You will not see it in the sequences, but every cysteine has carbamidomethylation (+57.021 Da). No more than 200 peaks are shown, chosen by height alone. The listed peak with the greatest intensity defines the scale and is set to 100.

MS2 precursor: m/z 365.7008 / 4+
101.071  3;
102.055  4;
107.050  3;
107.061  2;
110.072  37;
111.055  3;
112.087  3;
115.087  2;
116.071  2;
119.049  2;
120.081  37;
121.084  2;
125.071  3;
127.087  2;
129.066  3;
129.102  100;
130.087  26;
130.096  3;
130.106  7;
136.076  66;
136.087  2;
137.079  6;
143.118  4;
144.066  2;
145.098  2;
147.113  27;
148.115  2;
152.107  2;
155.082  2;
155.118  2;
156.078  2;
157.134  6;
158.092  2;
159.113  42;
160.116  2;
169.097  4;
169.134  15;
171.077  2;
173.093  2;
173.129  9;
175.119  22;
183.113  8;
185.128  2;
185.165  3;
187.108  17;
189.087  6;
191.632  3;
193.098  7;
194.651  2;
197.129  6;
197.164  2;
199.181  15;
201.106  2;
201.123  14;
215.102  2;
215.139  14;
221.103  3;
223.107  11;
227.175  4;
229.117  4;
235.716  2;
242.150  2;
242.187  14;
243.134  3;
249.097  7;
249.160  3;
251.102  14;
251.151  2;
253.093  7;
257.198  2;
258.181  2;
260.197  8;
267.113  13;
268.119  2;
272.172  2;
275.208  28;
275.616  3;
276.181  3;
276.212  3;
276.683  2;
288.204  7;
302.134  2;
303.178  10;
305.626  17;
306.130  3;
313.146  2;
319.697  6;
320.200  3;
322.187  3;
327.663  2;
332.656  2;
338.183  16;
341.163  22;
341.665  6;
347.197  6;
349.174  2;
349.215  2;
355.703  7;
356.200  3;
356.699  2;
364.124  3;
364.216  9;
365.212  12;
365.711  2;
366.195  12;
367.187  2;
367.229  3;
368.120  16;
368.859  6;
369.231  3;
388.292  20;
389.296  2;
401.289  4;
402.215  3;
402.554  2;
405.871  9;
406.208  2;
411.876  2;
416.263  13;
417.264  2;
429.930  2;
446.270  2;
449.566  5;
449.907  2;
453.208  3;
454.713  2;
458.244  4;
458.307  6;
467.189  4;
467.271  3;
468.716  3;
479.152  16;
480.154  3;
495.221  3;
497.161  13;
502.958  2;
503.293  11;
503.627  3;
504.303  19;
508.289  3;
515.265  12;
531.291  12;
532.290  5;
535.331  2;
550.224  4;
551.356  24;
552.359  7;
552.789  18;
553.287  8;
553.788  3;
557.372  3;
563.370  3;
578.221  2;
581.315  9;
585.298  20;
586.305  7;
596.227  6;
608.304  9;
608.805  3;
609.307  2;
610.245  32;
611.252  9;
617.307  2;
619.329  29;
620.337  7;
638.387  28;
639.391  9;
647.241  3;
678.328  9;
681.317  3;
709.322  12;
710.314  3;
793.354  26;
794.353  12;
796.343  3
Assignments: 102.055 = Imm-E; 110.072 = Imm-H; 129.102 = y1-H2O; 130.087 = y1-NH3; 130.106 = y1-H2O isotope; 136.076 = Imm-Y; 137.079 = Imm-Y isotope; 147.113 = y1; 148.115 = y1 isotope; 194.651 = y3++; 199.181 = a2; 227.175 = b2; 257.198 = y2-H2O; 258.181 = y2-NH3; 275.208 = y2; 276.181 = y4++; 276.212 = y2 isotope; 276.683 = y4++ isotope; 302.134 = internal DVS; 319.697 = y5++; 320.200 = y5++ isotope; 368.120 = internal HDD; 368.859 = y9+++; 369.231 = y6++; 388.292 = y3; 389.296 = y3 isotope; 411.876 = y10+++; 449.566 = y11+++; 467.189 = internal HDDV; 495.221 = internal LEHD; 497.161 = internal EHDD; 551.356 = y4; 552.359 = y4 isotope; 552.789 = y9++; 553.287 = y9++ isotope; 553.788 = y9++ 2nd isotope; 608.304 = b5; 609.307 = b5 isotope; 617.307 = y10++; 638.387 = y5; 639.391 = y5 isotope
Suggested sequence: ILEHDDVSYLKK
Assignment confidence: 99%
Other contenders: n/a
Molecular formula: C66H106N16O21; Matched intensity: 37%; Backbone bonds with an ion: 10 of 11; Precursor neutral mass: 1458.774 Da

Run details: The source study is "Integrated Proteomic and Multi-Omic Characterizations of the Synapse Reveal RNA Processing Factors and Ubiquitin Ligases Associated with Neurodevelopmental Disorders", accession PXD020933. Species in the dataset: Homo sapiens and Mus musculus. Recorded for this sample: strain: hiPSC-derived induced neurons; material: induced neurons; time: 3 weeks; extract: postsynaptic density fraction. Enzyme used for proteolysis: trypsin. Fragmentation: HCD; instrument: Q Exactive.